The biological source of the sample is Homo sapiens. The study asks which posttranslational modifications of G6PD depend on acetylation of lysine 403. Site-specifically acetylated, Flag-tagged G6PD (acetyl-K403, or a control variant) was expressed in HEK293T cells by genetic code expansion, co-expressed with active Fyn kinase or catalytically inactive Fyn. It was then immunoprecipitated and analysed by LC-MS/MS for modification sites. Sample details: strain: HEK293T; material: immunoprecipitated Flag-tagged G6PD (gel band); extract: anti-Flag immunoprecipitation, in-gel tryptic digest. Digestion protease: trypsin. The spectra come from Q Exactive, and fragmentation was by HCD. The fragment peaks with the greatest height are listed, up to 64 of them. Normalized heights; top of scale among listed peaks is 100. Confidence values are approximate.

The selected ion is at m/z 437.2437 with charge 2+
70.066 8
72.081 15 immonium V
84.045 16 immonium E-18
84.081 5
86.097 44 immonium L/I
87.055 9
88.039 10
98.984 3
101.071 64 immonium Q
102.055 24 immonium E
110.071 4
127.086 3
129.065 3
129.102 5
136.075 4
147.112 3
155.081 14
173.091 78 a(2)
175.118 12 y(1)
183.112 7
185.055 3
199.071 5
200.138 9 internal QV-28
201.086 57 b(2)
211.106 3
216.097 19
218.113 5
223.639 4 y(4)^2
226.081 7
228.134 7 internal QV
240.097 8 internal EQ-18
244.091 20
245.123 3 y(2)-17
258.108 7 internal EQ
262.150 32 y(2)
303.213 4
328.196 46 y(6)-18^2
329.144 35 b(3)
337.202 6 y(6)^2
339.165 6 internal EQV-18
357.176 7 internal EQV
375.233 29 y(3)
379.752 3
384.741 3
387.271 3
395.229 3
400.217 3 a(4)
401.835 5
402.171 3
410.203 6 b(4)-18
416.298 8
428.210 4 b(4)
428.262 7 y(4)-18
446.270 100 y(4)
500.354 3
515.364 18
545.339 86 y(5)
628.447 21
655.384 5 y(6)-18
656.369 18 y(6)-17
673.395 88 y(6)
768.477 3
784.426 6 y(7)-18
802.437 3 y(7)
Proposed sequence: AEQVALSR (99%)
Mods: none | Molecular formula: C36H64N12O13 | Theoretical neutral mass: 872.4716 Da | Error: +1.4 ppm | Intensity explained: 79% | Protein: Glucose-6-phosphate 1-dehydrogenase (G6PD, P11413) | Position in protein: 2-9 | Order not fixed by the main ion series: none